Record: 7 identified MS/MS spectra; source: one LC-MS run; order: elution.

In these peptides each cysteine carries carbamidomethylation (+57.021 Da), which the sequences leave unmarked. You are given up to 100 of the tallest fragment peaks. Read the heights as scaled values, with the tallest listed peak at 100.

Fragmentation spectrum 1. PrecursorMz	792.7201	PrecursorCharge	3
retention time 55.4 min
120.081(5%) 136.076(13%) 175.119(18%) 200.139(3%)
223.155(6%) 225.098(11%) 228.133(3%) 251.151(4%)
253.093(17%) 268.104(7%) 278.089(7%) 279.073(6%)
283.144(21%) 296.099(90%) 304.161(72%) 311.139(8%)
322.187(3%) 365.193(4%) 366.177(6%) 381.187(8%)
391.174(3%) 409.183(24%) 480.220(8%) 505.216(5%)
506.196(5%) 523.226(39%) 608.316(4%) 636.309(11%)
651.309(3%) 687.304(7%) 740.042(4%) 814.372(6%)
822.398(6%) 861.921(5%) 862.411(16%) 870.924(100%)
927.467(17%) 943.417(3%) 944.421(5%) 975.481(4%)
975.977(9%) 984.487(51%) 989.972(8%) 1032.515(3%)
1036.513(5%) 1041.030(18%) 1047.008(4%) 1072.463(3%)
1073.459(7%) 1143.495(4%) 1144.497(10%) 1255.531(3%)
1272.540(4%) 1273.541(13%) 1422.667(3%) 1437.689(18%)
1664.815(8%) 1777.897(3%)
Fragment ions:
175.119	y1
304.161	y2
687.304	y6
822.398	y15^2+
870.924	y16^2+
927.467	y17^2+
984.487	y18^2+
1041.030	y19^2+
740.042	y20^3+
296.099	b2
409.183	b3
523.226	b4
636.309	b5
1036.513	y9-NH3
1422.667	y13-NH3
861.921	y16-H2O^2+
862.411	y16-NH3^2+
975.481	y18-H2O^2+
975.977	y18-NH3^2+
1032.515	y19-NH3^2+
278.089	b2-H2O
391.174	b3-H2O
505.216	b4-H2O
506.196	b4-NH3
268.104	a2
381.187	a3
608.316	a5
200.139	int. IN-CO
223.155	int. HI-CO
228.133	int. IN
251.151	int. HI
365.193	int. HIN
120.081	imm. F
Sequence: (carb)-DHINLPGFSGQNPLRGPNDER 90%
Modifications: carbamylation on the N-terminus

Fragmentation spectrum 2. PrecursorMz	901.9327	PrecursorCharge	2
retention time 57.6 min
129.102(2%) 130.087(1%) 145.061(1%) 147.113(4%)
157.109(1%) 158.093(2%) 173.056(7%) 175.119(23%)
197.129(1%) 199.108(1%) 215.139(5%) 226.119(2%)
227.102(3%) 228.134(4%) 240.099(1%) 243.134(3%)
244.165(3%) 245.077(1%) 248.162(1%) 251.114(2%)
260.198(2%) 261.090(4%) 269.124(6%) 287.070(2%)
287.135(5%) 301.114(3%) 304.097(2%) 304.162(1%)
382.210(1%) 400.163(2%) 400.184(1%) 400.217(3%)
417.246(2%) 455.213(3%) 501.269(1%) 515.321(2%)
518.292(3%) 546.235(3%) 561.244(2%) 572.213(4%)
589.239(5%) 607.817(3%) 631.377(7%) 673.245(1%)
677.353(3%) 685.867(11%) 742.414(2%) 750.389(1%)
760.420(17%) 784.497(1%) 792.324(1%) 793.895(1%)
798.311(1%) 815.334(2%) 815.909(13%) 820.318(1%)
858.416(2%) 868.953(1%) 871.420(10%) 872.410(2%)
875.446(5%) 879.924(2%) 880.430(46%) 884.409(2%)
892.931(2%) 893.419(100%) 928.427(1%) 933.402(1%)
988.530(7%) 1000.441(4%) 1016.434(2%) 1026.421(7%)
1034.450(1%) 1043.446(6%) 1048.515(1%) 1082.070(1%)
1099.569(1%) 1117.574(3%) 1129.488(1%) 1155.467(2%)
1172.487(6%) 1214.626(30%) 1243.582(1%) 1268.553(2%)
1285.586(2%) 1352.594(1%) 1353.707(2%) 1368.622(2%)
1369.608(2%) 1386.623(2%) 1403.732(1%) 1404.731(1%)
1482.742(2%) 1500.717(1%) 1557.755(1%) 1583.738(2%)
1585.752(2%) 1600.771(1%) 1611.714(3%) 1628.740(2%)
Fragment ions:
175.119	y1
304.162	y2
417.246	y3
518.292	y4
631.377	y5
760.420	y6
875.446	y7
988.530	y8
1117.574	y9
1214.626	y10
607.817	y10^2+
685.867	y11^2+
750.389	y12^2+
815.909	y13^2+
173.056	b1
304.097	b2
589.239	b4
815.334	b6
928.427	b7
1043.446	b8
1172.487	b9
1386.623	b11
1628.740	b13
157.109	y1-H2O
158.093	y1-NH3
287.135	y2-NH3
400.217	y3-NH3
501.269	y4-NH3
742.414	y6-H2O
858.416	y7-NH3
1099.569	y9-H2O
1353.707	y11-NH3
677.353	y11-NH3^2+
1482.742	y12-NH3
572.213	b4-NH3
798.311	b6-NH3
1026.421	b8-NH3
1155.467	b9-NH3
1268.553	b10-NH3
1368.622	b11-H2O
1611.714	b13-NH3
145.061	a1
561.244	a4
892.931	p-H2O^2+
893.419	p-NH3^2+
197.129	int. LT-H2O
199.108	int. PE-CO
215.139	int. LT
227.102	int. PE
243.134	int. EL
245.077	int. DE
261.090	int. ME
455.213	int. PELD
Sequence: (carb)-EMERPELDELTLER 99%
Modifications: carbamylation on the N-terminus

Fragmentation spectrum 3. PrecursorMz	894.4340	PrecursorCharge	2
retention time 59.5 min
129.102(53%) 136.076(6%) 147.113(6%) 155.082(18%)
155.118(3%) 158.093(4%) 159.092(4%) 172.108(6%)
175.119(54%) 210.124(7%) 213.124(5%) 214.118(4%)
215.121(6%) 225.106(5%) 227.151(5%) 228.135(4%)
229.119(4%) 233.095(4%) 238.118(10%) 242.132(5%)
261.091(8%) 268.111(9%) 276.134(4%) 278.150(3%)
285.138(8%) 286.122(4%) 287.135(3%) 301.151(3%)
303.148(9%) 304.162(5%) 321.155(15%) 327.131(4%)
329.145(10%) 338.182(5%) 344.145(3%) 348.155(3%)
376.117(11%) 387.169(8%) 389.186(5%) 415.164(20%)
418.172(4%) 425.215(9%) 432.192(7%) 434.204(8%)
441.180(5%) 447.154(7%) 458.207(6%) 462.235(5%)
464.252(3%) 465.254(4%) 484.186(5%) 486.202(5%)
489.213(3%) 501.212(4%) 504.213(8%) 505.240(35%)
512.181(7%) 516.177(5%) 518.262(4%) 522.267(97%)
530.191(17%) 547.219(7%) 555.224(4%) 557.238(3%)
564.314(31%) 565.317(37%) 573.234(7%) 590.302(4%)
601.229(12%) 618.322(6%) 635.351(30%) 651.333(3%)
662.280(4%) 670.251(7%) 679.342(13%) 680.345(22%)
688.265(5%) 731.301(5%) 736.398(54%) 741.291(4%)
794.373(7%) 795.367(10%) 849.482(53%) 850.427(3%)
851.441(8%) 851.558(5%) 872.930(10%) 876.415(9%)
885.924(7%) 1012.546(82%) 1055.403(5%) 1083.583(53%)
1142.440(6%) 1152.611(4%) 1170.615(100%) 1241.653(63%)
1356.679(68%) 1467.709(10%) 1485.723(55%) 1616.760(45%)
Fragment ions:
175.119	y1
338.182	y2
425.215	y3
522.267	y4
635.351	y5
736.398	y6
849.482	y7
1012.546	y8
1083.583	y9
1170.615	y10
1241.653	y11
1356.679	y12
1485.723	y13
1616.760	y14
172.108	b1
303.148	b2
432.192	b3
547.219	b4
158.093	y1-NH3
321.155	y2-NH3
505.240	y4-NH3
618.322	y5-NH3
1152.611	y10-H2O
1467.709	y13-H2O
285.138	b2-H2O
286.122	b2-NH3
415.164	b3-NH3
530.191	b4-NH3
601.229	b5-NH3
688.265	b6-NH3
885.924	p-NH3^2+
233.095	int. ME-CO
261.091	int. ME
348.155	int. PSY
376.117	int. MED
447.154	int. MEDA
136.076	imm. Y
Sequence: (carb)-KMEDASAYLTLPSYR 99%
Modifications: carbamylation on the N-terminus

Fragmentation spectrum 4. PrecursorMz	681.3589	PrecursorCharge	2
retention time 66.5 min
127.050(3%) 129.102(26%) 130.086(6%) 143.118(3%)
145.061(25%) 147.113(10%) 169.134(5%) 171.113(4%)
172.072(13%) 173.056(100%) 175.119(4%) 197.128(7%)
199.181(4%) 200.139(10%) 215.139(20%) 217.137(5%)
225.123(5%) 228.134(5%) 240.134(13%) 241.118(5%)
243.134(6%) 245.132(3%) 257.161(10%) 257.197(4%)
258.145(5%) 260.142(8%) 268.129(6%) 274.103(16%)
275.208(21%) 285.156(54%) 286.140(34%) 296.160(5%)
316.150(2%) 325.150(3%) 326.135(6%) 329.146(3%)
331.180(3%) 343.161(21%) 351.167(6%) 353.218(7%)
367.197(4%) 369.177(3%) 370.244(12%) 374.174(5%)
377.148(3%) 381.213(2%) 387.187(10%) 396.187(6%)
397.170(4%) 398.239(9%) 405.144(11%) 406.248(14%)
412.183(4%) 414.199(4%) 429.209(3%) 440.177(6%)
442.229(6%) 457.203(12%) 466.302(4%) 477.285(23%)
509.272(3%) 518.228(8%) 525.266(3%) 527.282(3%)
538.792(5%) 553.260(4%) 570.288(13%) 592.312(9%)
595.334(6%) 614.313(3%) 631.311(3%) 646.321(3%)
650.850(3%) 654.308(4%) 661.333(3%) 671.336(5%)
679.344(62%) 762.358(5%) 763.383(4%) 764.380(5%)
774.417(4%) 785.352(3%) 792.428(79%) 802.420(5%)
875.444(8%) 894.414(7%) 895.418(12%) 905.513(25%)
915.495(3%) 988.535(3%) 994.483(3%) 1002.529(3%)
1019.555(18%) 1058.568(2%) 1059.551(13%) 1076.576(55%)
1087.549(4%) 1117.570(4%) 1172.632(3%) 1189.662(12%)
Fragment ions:
147.113	y1
275.208	y2
406.248	y3
477.285	y4
592.312	y5
679.344	y6
792.428	y7
905.513	y8
1019.555	y9
1076.576	y10
538.792	y10^2+
1189.662	y11
595.334	y11^2+
173.056	b1
286.140	b2
343.161	b3
457.203	b4
570.288	b5
129.102	y1-H2O
130.086	y1-NH3
257.197	y2-H2O
661.333	y6-H2O
774.417	y7-H2O
1002.529	y9-NH3
1058.568	y10-H2O
1059.551	y10-NH3
1172.632	y11-NH3
268.129	b2-H2O
325.150	b3-H2O
440.177	b4-NH3
553.260	b5-NH3
145.061	a1
258.145	a2
429.209	a4
143.118	int. IG-CO
171.113	int. IG
172.072	int. GN
200.139	int. NI-CO
228.134	int. NI
260.142	int. MK
274.103	int. SDA
285.156	int. IGN
316.150	int. ISD
331.180	int. AMK
387.187	int. ISDA
398.239	int. IGNI
405.144	int. SDAM
Sequence: (carb)-EIGNIISDAMKK 99%
Modifications: carbamylation on the N-terminus

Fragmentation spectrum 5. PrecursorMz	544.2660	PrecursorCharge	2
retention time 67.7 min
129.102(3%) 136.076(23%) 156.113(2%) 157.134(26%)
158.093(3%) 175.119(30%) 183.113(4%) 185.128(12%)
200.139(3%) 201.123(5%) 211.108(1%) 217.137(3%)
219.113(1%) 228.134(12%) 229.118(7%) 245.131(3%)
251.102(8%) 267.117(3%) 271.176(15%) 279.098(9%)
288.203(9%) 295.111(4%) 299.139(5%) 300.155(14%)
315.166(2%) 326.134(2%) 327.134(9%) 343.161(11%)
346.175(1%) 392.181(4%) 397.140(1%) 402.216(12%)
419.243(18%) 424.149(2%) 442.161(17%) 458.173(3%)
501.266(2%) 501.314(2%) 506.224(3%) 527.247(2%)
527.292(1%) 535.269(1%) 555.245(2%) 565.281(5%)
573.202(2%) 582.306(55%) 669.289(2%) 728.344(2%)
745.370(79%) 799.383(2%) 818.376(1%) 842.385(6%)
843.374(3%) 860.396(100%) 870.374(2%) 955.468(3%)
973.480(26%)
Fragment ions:
175.119	y1
288.203	y2
419.243	y3
582.306	y4
745.370	y5
860.396	y6
973.480	y7
228.134	b2
343.161	b3
506.224	b4
669.289	b5
158.093	y1-NH3
271.176	y2-NH3
402.216	y3-NH3
565.281	y4-NH3
728.344	y5-NH3
842.385	y6-H2O
843.374	y6-NH3
955.468	y7-H2O
200.139	a2
315.166	a3
201.123	int. LD-CO
217.137	int. ML-CO
229.118	int. LD
245.131	int. ML
251.102	int. DY-CO
267.117	int. YM-CO
279.098	int. DY
295.111	int. YM
299.139	int. YY-CO
327.134	int. YY
392.181	int. LDY
442.161	int. DYY
458.173	int. YYM
555.245	int. LDYY
573.202	int. DYYM
136.076	imm. Y
Sequence: (carb)-ALDYYMLR 99%
Modifications: carbamylation on the N-terminus

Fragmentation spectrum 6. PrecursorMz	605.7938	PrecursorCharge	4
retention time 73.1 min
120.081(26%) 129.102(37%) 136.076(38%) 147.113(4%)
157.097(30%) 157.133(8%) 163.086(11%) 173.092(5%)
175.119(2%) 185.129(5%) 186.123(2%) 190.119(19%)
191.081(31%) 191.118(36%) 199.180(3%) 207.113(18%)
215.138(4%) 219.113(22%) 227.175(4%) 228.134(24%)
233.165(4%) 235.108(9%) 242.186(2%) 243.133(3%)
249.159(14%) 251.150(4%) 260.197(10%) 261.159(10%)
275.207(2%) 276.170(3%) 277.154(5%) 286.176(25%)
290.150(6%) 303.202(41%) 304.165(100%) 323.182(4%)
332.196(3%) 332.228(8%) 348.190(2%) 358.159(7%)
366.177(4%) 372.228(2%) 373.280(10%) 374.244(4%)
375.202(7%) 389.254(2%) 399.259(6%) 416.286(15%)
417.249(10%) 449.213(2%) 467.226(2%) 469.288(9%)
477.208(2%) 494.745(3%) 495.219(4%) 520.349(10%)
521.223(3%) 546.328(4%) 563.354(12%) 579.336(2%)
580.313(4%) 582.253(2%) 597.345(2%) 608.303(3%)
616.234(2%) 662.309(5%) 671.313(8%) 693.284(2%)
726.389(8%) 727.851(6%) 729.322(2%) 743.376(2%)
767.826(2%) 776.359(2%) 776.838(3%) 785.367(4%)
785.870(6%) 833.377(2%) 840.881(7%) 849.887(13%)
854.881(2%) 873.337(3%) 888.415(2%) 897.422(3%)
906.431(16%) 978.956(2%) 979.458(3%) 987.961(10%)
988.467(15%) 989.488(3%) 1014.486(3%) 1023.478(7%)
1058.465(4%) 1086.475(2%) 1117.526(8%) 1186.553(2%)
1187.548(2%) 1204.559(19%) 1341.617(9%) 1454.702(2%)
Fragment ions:
147.113	y1
275.207	y2
332.228	y3
469.288	y4
597.345	y5
726.389	y6
494.745	y8^2+
1117.526	y9
1204.559	y10
1341.617	y11
671.313	y11^2+
1454.702	y12
727.851	y12^2+
785.367	y13^2+
849.887	y14^2+
906.431	y15^2+
987.961	y16^2+
1023.478	y17^2+
157.097	b1
228.134	b2
375.202	b3
1186.553	y10-H2O
662.309	y11-H2O^2+
776.359	y13-H2O^2+
840.881	y14-H2O^2+
897.422	y15-H2O^2+
978.956	y16-H2O^2+
129.102	a1
290.150	int. AFA
323.182	int. HGK
348.190	int. AYL
358.159	int. LED
366.177	int. DLH
467.226	int. LHSE
495.219	int. EDLH
521.223	int. YLED
120.081	imm. F
136.076	imm. Y
785.870	y13^2+ isotope
979.458	y16-H2O^2+ isotope
988.467	y16^2+ isotope
1187.548	y10-H2O isotope
Sequence: (carb)-LAFAYLEDLHSEFDEQHGKK 99%
Modifications: carbamylation on the N-terminus

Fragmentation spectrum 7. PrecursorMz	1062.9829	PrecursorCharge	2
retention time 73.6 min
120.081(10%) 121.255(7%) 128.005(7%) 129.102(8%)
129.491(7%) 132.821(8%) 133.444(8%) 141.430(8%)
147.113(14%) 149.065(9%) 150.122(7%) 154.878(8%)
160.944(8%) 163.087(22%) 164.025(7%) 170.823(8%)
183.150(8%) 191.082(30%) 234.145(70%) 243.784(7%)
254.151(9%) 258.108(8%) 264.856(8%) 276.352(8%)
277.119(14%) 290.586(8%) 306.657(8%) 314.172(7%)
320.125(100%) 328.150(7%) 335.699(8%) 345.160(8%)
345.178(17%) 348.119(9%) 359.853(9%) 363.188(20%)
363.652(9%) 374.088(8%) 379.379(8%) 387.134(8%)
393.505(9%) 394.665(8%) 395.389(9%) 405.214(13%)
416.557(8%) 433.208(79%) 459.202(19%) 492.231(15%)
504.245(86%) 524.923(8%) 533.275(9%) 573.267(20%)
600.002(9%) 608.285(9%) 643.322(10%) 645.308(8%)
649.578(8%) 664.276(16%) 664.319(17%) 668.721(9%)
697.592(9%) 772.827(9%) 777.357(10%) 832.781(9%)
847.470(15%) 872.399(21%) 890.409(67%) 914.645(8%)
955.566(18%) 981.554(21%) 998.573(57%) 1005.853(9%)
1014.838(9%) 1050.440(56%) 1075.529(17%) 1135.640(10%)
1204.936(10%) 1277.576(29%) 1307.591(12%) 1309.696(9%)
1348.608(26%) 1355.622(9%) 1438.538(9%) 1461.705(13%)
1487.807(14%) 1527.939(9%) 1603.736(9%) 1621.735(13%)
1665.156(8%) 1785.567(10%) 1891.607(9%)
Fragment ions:
147.113	y1
234.145	y2
363.188	y3
492.231	y4
664.319	y6
890.409	y8
1050.440	y9
1277.576	y11
1348.608	y12
1461.705	y13
1621.735	y14
191.082	b1
320.125	b2
433.208	b3
504.245	b4
664.276	b5
777.357	b6
1075.529	b9
129.102	y1-H2O
345.178	y3-H2O
872.399	y8-H2O
573.267	y10-H2O^2+
163.087	a1
405.214	a3
314.172	int. ELA
328.150	int. PET
345.160	int. LAC
387.134	int. CPE
459.202	int. CLAN
120.081	imm. F
Sequence: (carb)-FELACLANLCPETAEESK 99%
Modifications: carbamylation on the N-terminus

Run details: organism=Homo sapiens. The sample: clinical group: histologically normal; time: adult; material: CD4+ T cells; extract: basic reversed-phase peptide fractionation; method: basic reversed-phase fractionation, LTQ Orbitrap Elite; fraction: 22. The protein sample was treated with trypsin for digestion. The fragmentation method was HCD.